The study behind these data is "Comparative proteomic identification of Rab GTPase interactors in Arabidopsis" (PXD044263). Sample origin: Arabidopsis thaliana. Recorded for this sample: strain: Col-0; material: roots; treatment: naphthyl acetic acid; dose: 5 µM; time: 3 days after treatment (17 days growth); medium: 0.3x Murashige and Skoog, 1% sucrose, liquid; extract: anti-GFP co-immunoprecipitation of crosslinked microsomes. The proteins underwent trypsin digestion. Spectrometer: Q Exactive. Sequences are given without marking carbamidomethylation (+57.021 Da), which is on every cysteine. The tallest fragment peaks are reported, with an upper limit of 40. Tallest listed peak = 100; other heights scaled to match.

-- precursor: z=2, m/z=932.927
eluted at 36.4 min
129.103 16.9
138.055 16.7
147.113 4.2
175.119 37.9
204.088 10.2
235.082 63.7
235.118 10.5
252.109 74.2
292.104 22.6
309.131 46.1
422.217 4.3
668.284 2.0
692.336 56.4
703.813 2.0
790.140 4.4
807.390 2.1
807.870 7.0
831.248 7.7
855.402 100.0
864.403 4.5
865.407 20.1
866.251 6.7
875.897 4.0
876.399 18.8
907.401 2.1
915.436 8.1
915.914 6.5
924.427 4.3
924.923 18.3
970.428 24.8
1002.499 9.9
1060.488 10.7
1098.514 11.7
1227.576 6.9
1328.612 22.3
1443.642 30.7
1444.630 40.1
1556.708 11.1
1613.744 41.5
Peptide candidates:
* NHGIDTEKDYPYQER	0.99
Mods: none | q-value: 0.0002 | Residues the ladder does not order: P11-E14
Marked peaks:
| m/z | ion |
|---|---|
| 175.119 | y1 |
| 235.082 | b2-NH3 |
| 252.109 | b2 |
| 292.104 | b3-NH3 |
| 309.131 | b3 |
| 422.217 | b4 |
| 692.336 | y5 |
| 855.402 | y6 |
| 875.897 | y14++ |
| 970.428 | y7 |
| 1098.514 | y8 |
| 1227.576 | y9 |
| 1328.612 | y10 |
| 1443.642 | y11 |
| 1613.744 | y13 |